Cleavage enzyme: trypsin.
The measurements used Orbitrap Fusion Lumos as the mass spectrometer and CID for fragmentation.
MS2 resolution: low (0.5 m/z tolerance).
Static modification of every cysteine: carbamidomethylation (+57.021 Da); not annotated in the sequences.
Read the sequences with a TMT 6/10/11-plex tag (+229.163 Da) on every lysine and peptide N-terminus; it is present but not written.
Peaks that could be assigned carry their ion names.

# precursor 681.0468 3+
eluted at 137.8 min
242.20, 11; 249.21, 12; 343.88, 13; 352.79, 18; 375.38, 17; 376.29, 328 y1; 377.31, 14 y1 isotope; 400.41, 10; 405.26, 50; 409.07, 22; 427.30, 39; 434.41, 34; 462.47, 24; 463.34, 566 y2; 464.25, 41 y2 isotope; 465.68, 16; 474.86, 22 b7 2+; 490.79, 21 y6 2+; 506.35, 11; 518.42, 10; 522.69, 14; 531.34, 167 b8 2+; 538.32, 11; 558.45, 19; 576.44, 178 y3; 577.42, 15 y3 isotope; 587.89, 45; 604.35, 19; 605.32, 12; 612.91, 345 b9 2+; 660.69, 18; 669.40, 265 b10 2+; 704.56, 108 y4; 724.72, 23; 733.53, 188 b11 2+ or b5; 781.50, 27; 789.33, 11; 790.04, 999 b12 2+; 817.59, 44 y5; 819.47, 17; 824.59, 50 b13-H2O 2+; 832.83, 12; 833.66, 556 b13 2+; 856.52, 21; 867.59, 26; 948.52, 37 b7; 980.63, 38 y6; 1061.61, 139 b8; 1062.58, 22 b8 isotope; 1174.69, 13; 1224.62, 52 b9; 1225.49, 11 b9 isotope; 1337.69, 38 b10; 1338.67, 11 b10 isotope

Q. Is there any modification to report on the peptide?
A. None to report.

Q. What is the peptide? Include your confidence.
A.
1) TDSEATNIYLQLSK, confident, 99%

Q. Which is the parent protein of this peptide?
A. RecQ-like DNA helicase BLM (BLM, P54132), residues 742 to 755.

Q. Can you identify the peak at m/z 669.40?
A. The ion observed at m/z 669.40 is b10 2+. It represents the first 10 residues (TDSEATNIYL), charge 2+.

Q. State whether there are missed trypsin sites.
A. No missed cleavages.